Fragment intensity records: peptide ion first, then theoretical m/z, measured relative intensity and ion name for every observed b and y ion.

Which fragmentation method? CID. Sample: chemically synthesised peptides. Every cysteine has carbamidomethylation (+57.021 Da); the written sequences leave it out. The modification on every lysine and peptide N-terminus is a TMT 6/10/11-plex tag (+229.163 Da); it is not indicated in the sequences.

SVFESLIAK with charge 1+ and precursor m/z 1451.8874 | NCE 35
<peaks>
416.271/2 [b2]
447.313/11 [y2]
560.397/10 [y3]
563.339/8 [b3]
673.481/7 [y4]
692.382/29 [b4]
760.513/21 [y5]
779.414/46 [b5]
889.556/8 [y6]
892.498/75 [b6]
1005.582/100 [b7]
1036.624/18 [y7]
1076.619/62 [b8]
1135.692/9 [y8]
</peaks>

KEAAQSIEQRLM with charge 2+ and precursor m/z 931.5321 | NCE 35
<peaks>
537.321/12 [b6^2]
547.302/50 [y4]
587.428/25 [b1]
593.863/8 [b7^2]
658.385/21 [b8^2]
676.345/8 [y5]
716.471/38 [b2]
722.414/17 [b9^2]
787.508/21 [b3]
789.429/8 [y6]
800.465/100 [b10^2]
857.007/33 [b11^2]
858.545/21 [b4]
876.461/29 [y7]
986.604/21 [b5]
1004.519/8 [y8]
1073.635/12 [b6]
1075.556/17 [y9]
1146.594/33 [y10]
1186.720/17 [b7]
1275.636/25 [y11]
1315.762/62 [b8]
1443.821/8 [b9]
</peaks>

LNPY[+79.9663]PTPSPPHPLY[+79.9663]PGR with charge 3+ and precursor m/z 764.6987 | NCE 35
<peaks>
286.615/1 [y4^2]
329.193/10 [y3]
343.254/6 [b1]
391.683/3 [y6^2]
457.297/20 [b2]
460.213/11 [y7^2]
508.739/7 [y8^2]
554.350/2 [b3]
557.266/100 [y9^2]
572.223/5 [y4]
600.782/6 [y10^2]
649.308/32 [y11^2]
685.307/5 [y5]
699.832/7 [y12^2]
748.358/20 [y13^2]
755.868/38 [b11^2]
782.360/26 [y6]
797.380/10 [b4]
804.395/1 [b12^2]
860.937/5 [b13^2]
869.873/6 [y14^2]
894.432/3 [b5]
918.400/15 [y15^2]
919.419/5 [y7]
975.421/4 [y16^2]
982.452/17 [b14^2]
995.480/13 [b6]
1016.471/8 [y8]
1030.978/2 [b15^2]
1059.489/5 [b16^2]
1113.524/5 [y9]
1179.565/8 [b8]
1200.556/1 [y10]
1276.618/1 [b9]
1297.609/2 [y11]
1373.670/5 [b10]
</peaks>

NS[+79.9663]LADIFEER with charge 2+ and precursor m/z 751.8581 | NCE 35
<peaks>
304.162/13 [y2]
344.213/7 [b1]
404.695/1 [y6^2]
433.204/4 [y3]
440.214/2 [y7^2]
511.211/6 [b2]
580.273/11 [y4]
624.296/6 [b3]
693.357/100 [y5]
695.333/35 [b4]
808.384/13 [y6]
810.360/24 [b5]
879.421/18 [y7]
923.444/9 [b6]
992.505/37 [y8]
1070.512/4 [b7]
1159.503/4 [y9]
1199.555/11 [b8]
1328.597/5 [b9]
</peaks>

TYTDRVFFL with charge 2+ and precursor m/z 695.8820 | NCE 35
<peaks>
279.170/9 [y2]
331.218/12 [b1]
433.732/38 [b5^2]
483.266/9 [b6^2]
494.281/10 [b2]
556.801/38 [b7^2]
595.329/12 [b3]
630.335/100 [b8^2]
681.408/90 [y5]
710.356/84 [b4]
796.435/5 [y6]
866.457/2 [b5]
897.483/12 [y7]
965.525/3 [b6]
1060.546/26 [y8]
1112.594/7 [b7]
</peaks>

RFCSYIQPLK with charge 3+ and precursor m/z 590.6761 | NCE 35
<peaks>
245.184/2 [y2^2]
293.710/24 [y3^2]
347.189/1 [b3^2]
357.739/1 [y4^2]
376.276/100 [y1]
386.271/2 [b1]
390.705/8 [b4^2]
472.237/32 [b5^2]
489.360/26 [y2]
528.779/91 [b6^2]
539.329/1 [y7^2]
586.413/35 [y3]
592.808/65 [b7^2]
619.344/1 [y8^2]
641.334/9 [b8^2]
697.876/26 [b9^2]
714.471/14 [y4]
780.402/2 [b4]
827.555/3 [y5]
943.466/14 [b5]
1056.550/20 [b6]
1184.608/12 [b7]
</peaks>

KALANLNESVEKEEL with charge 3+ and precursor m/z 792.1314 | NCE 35
<peaks>
294.218/5 [b1^2]
329.736/10 [b2^2]
386.278/20 [b3^2]
421.797/22 [b4^2]
478.818/95 [b5^2]
535.360/61 [b6^2]
587.428/7 [b1]
592.382/90 [b7^2]
653.340/5 [y9^2]
656.903/100 [b8^2]
700.419/59 [b9^2]
747.445/39 [y4]
749.953/27 [b10^2]
771.549/10 [b3]
802.422/5 [y12^2]
814.475/41 [b11^2]
842.586/12 [b4]
876.488/71 [y5]
956.629/17 [b5]
975.556/34 [y6]
993.104/7 [b12^2]
1057.625/10 [b13^2]
1062.588/59 [y7]
1069.713/12 [b6]
1122.146/2 [b14^2]
1183.756/5 [b7]
1191.631/20 [y8]
1305.674/22 [y9]
1312.799/5 [b8]
1418.758/5 [y10]
1532.801/2 [y11]
1603.838/2 [y12]
</peaks>